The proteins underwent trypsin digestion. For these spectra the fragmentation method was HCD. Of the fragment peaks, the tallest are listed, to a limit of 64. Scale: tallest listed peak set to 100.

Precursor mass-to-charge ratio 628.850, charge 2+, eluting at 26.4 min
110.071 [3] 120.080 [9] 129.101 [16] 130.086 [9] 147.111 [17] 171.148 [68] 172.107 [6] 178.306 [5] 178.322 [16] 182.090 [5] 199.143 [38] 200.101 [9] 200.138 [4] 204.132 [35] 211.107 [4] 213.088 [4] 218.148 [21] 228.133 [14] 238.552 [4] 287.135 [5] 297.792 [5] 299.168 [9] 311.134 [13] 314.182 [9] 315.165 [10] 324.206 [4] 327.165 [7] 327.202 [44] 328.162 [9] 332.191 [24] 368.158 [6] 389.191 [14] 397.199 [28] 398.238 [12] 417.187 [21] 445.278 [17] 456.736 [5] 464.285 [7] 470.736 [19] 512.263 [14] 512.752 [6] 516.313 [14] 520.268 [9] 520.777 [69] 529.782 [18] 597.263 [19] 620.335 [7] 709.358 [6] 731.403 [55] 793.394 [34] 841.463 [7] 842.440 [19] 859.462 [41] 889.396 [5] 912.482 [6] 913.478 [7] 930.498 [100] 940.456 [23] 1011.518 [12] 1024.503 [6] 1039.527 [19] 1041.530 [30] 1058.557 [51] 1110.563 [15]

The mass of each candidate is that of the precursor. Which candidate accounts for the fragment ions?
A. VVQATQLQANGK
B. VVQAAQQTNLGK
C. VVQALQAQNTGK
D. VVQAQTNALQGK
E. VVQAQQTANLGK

D, sequence VVQAQTNALQGK.

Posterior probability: 99%
Explained peaks: 147.111 is y1 | 204.132 is y2 | 332.191 is y3 | 445.278 is y4 | 516.313 is y5 | 731.403 is y7 | 859.462 is y8 | 930.498 is y9 | 1058.557 is y10 | 529.782 is y10(2+) | 199.143 is b2 | 327.202 is b3 | 398.238 is b4 | 129.101 is y1-H2O | 130.086 is y1-NH3 | 314.182 is y3-H2O | 315.165 is y3-NH3 | 842.440 is y8-NH3 | 912.482 is y9-H2O | 913.478 is y9-NH3 | 1041.530 is y10-NH3 | 520.777 is y10-H2O(2+) | 171.148 is a2 | 620.335 is p-NH3(2+) | 172.107 is int(QA-CO) | 200.101 is int(QA) | 200.138 is int(VQ-CO) | 228.133 is int(VQ) | 287.135 is int(TNA) | 299.168 is int(VQA) | 328.162 is int(QAQ)